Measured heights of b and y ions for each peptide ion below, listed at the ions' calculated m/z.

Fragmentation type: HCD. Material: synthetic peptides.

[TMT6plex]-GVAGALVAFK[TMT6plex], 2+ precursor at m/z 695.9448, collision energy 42
    [287.192]=59 b1
    [376.276]=50 y1
    [386.260]=61 b2
    [457.297]=31 b3
    [514.319]=51 b4
    [523.344]=44 y2
    [585.356]=100 b5
    [594.381]=54 y3
    [693.450]=27 y4
    [698.440]=87 b6
    [797.508]=50 b7
    [806.534]=13 y5
    [868.545]=29 b8
    [877.571]=6 y6
    [934.592]=11 y7
    [1005.629]=12 y8
    [1015.614]=6 b9

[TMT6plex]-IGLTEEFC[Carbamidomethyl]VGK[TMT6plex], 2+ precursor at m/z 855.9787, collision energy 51
    [343.254]=61 b1
    [376.276]=14 y1
    [400.276]=100 b2
    [433.297]=23 y2
    [513.360]=37 b3
    [532.366]=5 y3
    [614.407]=21 b4
    [692.396]=3 y4
    [743.450]=17 b5
    [839.465]=2 y5
    [872.493]=9 b6

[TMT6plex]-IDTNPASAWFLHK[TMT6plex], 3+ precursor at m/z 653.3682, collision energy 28
    [257.171]=49 y2 2+
    [313.713]=32 y3 2+
    [343.254]=4 b1
    [376.276]=59 y1
    [387.247]=32 y4 2+
    [458.281]=8 b2
    [480.287]=24 y5 2+
    [513.335]=100 y2
    [515.805]=11 y6 2+
    [559.329]=11 b3
    [626.419]=57 y3
    [643.366]=11 y9 2+
    [673.372]=43 b4
    [750.912]=6 y11 2+
    [773.487]=35 y4
    [791.914]=14 b12 2+
    [808.425]=2 y12 2+
    [841.462]=6 b6
    [928.494]=7 b7
    [959.566]=8 y5
    [999.531]=39 b8
    [1030.604]=2 y6
    [1117.636]=4 y7
    [1185.610]=9 b9
    [1332.679]=4 b10
    [1445.763]=4 b11

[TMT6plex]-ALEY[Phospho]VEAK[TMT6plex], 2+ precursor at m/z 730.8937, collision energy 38
    [301.207]=100 b1
    [376.276]=61 y1
    [414.291]=56 b2
    [447.313]=64 y2
    [543.334]=63 b3
    [576.355]=40 y3
    [675.424]=24 y4
    [786.364]=37 b4
    [885.432]=23 b5
    [918.453]=24 y5
    [1014.475]=36 b6
    [1047.496]=12 y6
    [1085.512]=17 b7
    [1160.580]=23 y7

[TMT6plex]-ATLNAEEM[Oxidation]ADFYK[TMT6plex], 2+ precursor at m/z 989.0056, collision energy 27
    [301.207]=35 b1
    [376.276]=50 y1
    [402.255]=30 b2
    [515.339]=35 b3
    [539.339]=23 y2
    [629.382]=30 b4
    [686.407]=100 y3
    [700.419]=25 b5
    [801.434]=18 y4
    [829.462]=31 b6
    [838.906]=4 y12 2+
    [872.472]=17 y5
    [958.504]=25 b7
    [1019.507]=10 y6
    [1105.540]=4 b8
    [1148.550]=8 y7
    [1176.577]=4 b9
    [1277.592]=6 y8
    [1291.604]=24 b10
    [1348.629]=7 y9
    [1438.672]=5 b11
    [1462.672]=5 y10
    [1575.756]=2 y11
    [1601.735]=4 b12
    [1676.804]=4 y12

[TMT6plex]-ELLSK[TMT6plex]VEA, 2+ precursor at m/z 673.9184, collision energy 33
    [359.213]=50 b1
    [472.297]=31 b2
    [515.339]=48 b5 2+
    [564.873]=62 b6 2+
    [585.381]=31 b3
    [629.395]=100 b7 2+
    [672.413]=11 b4
    [675.424]=19 y4
    [762.456]=35 y5
    [875.540]=25 y6
    [988.624]=25 y7

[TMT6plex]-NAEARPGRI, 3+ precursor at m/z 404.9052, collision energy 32
    [132.102]=3 y1
    [221.642]=11 y4 2+
    [335.211]=100 y6 2+
    [344.213]=17 b1
    [345.224]=5 y3
    [386.219]=13 b5 2+
    [415.250]=37 b2
    [435.251]=4 y8 2+
    [442.277]=55 y4
    [463.256]=7 b7 2+
    [544.293]=89 b3
    [615.330]=8 b4

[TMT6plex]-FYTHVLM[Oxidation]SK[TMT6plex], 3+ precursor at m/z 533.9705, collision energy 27
    [305.675]=6 y3 2+
    [362.217]=15 y4 2+
    [376.276]=7 y1
    [389.708]=100 b4 2+
    [411.751]=6 y5 2+
    [439.242]=71 b5 2+
    [463.308]=31 y2
    [480.281]=2 y6 2+
    [495.784]=31 b6 2+
    [540.302]=2 b2
    [569.302]=17 b7 2+
    [610.343]=31 y3
    [612.336]=2 y8 2+
    [612.818]=3 b8 2+
    [641.350]=12 b3
    [723.427]=30 y4
    [778.409]=18 b4
    [822.496]=4 y5
    [877.477]=5 b5

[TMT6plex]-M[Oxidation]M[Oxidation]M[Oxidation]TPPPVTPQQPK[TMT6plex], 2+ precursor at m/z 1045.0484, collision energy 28
    [376.276]=3 y1
    [377.206]=6 b1
    [473.328]=100 y2
    [524.241]=3 b2
    [562.337]=1 y8 2+
    [601.387]=12 y3
    [610.864]=2 y9 2+
    [659.390]=16 y10 2+
    [671.276]=5 b3
    [729.446]=1 y4
    [772.324]=36 b4
    [826.498]=62 y5
    [927.546]=22 y6
    [1123.667]=4 y8
    [1162.551]=6 b8
    [1220.720]=7 y9
    [1263.599]=10 b9
    [1317.773]=35 y10
    [1418.820]=2 y11
    [1616.768]=4 b12

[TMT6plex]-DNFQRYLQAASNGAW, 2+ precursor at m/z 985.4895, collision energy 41
    [205.097]=100 y1
    [276.134]=31 y2
    [333.156]=2 y3
    [345.197]=100 b1
    [459.240]=59 b2
    [583.811]=22 b7 2+
    [606.308]=48 b3
    [647.841]=92 b8 2+
    [683.359]=49 b9 2+
    [718.878]=34 b10 2+
    [734.367]=40 b4
    [762.394]=20 b11 2+
    [819.415]=35 b12 2+
    [847.926]=16 b13 2+
    [883.445]=2 b14 2+
    [890.468]=10 b5
    [1053.531]=4 b6
    [1166.616]=10 b7
    [1236.612]=3 y11
    [1294.674]=6 b8
    [1365.711]=4 b9
    [1436.748]=2 b10

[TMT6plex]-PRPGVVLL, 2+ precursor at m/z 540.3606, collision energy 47
    [132.102]=37 y1
    [245.186]=68 y2
    [319.203]=95 b4 2+
    [344.254]=29 y3
    [368.737]=81 b5 2+
    [418.271]=40 b6 2+
    [474.813]=8 b7 2+
    [483.324]=37 b2
    [597.397]=15 y6
    [637.398]=42 b4
    [736.467]=100 b5
    [835.535]=21 b6

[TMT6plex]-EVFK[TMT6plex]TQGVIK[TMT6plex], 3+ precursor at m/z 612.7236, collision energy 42
    [359.213]=100 b1
    [376.276]=93 y1
    [387.258]=1 y5 2+
    [458.281]=46 b2
    [481.807]=16 b4 2+
    [489.360]=46 y2
    [532.331]=11 b5 2+
    [588.428]=10 y3
    [596.361]=19 b6 2+
    [605.350]=23 b3
    [616.411]=9 y7 2+
    [624.871]=40 b7 2+
    [645.450]=37 y4
    [674.405]=22 b8 2+
    [689.945]=11 y8 2+
    [730.948]=9 b9 2+
    [739.479]=14 y9 2+
    [773.508]=14 y5
    [874.556]=20 y6
    [962.608]=4 b4
    [1191.714]=8 b6
    [1248.735]=3 b7
    [1347.804]=1 b8

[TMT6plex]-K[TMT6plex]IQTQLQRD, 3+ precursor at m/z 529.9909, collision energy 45
    [134.045]=8 y1
    [290.146]=15 y2
    [294.218]=51 b1 2+
    [350.760]=34 b2 2+
    [414.789]=78 b3 2+
    [418.204]=13 y3
    [465.313]=58 b4 2+
    [529.342]=100 b5 2+
    [531.289]=17 y4
    [585.884]=19 b6 2+
    [587.428]=12 b1
    [649.913]=13 b7 2+
    [700.512]=3 b2
    [760.395]=23 y6
    [828.571]=3 b3
    [888.453]=14 y7
    [929.618]=4 b4
    [1001.537]=20 y8
    [1057.677]=2 b5